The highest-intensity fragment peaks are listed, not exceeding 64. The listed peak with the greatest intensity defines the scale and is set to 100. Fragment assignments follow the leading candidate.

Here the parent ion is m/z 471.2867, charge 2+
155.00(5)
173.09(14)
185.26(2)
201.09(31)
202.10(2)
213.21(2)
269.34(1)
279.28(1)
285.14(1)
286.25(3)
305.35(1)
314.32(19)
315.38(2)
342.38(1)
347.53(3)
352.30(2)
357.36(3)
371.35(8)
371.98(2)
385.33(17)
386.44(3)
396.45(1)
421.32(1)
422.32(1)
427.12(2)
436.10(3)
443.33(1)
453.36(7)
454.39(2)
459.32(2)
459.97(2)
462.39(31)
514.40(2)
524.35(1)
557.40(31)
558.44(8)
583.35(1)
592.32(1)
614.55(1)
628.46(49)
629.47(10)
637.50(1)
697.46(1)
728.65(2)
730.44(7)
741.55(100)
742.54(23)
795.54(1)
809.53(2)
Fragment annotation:
- y3 +LPK, 357.36
- y6 +LSA, 628.46
- y7 +I, 741.55
- y7++, 371.35
- y8++ +E, 436.10
- b2 +AE, 201.09
- b3 +I, 314.32
- a2, 173.09
- a3, 286.25
- a6, 557.40
- prec-H2O++, 462.39
- y6 isotope, 629.47
- y7 isotope, 742.54
Possible identities:
* AEILSALPK, 95%
Modified residues: none; Matched intensity: 78%; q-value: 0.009; Measured neutral mass: 940.559 Da; Residues whose order the peaks leave open: L4-A6, L7-K9

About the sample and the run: Proteins were digested with trypsin. Fragments were measured at unit resolution, so match them within 0.5 m/z.